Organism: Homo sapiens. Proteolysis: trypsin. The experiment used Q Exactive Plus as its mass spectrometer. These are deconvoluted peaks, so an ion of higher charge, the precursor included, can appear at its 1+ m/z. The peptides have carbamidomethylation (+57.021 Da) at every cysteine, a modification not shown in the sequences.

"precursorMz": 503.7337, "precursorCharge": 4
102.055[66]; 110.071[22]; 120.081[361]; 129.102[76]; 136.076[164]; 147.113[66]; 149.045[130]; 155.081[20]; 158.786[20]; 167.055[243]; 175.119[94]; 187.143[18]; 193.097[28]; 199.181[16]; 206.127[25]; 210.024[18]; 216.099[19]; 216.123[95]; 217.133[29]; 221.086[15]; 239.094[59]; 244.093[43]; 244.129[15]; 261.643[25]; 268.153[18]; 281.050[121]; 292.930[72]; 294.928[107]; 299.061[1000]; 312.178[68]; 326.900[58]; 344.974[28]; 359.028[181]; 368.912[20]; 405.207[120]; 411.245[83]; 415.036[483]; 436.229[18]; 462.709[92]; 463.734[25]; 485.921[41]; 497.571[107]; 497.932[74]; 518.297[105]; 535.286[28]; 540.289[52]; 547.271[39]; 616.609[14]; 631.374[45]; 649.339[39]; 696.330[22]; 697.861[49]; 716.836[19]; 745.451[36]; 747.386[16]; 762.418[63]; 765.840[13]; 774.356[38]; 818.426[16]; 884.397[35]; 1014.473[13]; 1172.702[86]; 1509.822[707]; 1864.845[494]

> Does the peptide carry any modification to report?
None.

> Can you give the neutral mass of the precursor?
It is 2010.906 Da, since (m/z − 1.00728) × 4 gives that value.

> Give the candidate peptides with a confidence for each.
FPGYDSESKEFNAEVHR - 99%

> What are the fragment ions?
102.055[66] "E immonium"; 110.071[22] "H immonium"; 120.081[361] "F immonium"; 129.102[76] "?"; 136.076[164] "Y immonium"; 147.113[66] "?"; 149.045[130] "?"; 155.081[20] "?"; 158.786[20] "?"; 167.055[243] "?"; 175.119[94] "y1"; 187.143[18] "?"; 193.097[28] "?"; 199.181[16] "?"; 206.127[25] "y3(2+)"; 210.024[18] "?"; 216.099[19] "?"; 216.123[95] "?"; 217.133[29] "a2"; 221.086[15] "?"; 239.094[59] "?"; 244.093[43] "?"; 244.129[15] "?"; 261.643[25] "y4-18(2+)"; 268.153[18] "?"; 281.050[121] "?"; 292.930[72] "?"; 294.928[107] "?"; 299.061[1000] "?"; 312.178[68] "y2"; 326.900[58] "?"; 344.974[28] "?"; 359.028[181] "?"; 368.912[20] "?"; 405.207[120] "?"; 411.245[83] "y3"; 415.036[483] "?"; 436.229[18] "?"; 462.709[92] "?"; 463.734[25] "?"; 485.921[41] "?"; 497.571[107] "?"; 497.932[74] "?"; 518.297[105] "?"; 535.286[28] "?"; 540.289[52] "y4"; 547.271[39] "?"; 616.609[14] "?"; 631.374[45] "?"; 649.339[39] "?"; 696.330[22] "?"; 697.861[49] "?"; 716.836[19] "?"; 745.451[36] "?"; 747.386[16] "?"; 762.418[63] "?"; 765.840[13] "y13-17(2+)"; 774.356[38] "y13(2+)"; 818.426[16] "?"; 884.397[35] "y15(2+)"; 1014.473[13] "?"; 1172.702[86] "?"; 1509.822[707] "?"; 1864.845[494] "y16"

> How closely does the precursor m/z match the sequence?
The mass error is -0.7 ppm, as the calculated m/z is 503.7341.

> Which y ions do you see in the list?
y1, y2, y3, y4, y13, y15 and y16.

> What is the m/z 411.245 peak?
m/z 411.245 corresponds to y3, i.e. the last 3 residues (VHR), charge 1+.

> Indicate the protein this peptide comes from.
Large ribosomal subunit protein uL18 (RPL5, P46777), residues 180 to 196.